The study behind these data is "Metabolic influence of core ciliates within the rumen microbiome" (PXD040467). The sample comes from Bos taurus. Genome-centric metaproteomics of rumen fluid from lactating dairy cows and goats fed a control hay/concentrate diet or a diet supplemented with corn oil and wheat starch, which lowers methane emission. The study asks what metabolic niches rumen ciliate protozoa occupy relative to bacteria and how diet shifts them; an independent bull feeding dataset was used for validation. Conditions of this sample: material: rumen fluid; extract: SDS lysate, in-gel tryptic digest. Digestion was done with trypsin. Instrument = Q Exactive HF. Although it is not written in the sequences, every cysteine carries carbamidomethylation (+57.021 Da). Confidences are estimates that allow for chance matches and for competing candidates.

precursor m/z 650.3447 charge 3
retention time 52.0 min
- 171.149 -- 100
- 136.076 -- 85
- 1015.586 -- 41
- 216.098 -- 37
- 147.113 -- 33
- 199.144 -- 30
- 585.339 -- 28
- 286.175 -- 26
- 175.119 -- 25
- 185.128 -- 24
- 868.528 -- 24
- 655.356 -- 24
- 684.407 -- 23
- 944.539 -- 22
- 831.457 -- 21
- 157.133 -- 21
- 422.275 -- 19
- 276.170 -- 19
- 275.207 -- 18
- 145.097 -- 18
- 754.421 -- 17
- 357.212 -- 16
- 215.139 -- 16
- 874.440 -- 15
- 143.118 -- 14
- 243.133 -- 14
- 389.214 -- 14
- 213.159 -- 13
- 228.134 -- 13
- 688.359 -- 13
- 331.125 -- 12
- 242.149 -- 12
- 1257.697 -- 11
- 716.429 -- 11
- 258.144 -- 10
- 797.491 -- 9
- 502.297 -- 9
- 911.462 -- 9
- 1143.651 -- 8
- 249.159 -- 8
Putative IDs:
  VVNTDYNQFAIVYFKK | 0.99
Elemental formula: C93H137N21O25
Calculated monoisotopic mass: 1948.0094 Da
Error: +1.4 ppm
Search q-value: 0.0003
From protein: Lipocalin 2 (LCN2, E1B6Z6)
Position in protein: 147-162
Protein's organism: Bos taurus
Measured neutral mass: 1948.012 Da
Marked peaks:
Y immonium: 136.076
y1: 147.113
int(AI-CO): 157.133
a2: 171.149
int(AI): 185.128
b2: 199.144
int(IV): 213.159
int(NT): 216.098
y2: 275.207
int(FK): 276.170
int(NTD): 331.125
y3: 422.275
y4: 585.339
y5: 684.407
y6: 797.491
y7: 868.528
y9: 1143.651
y10: 1257.697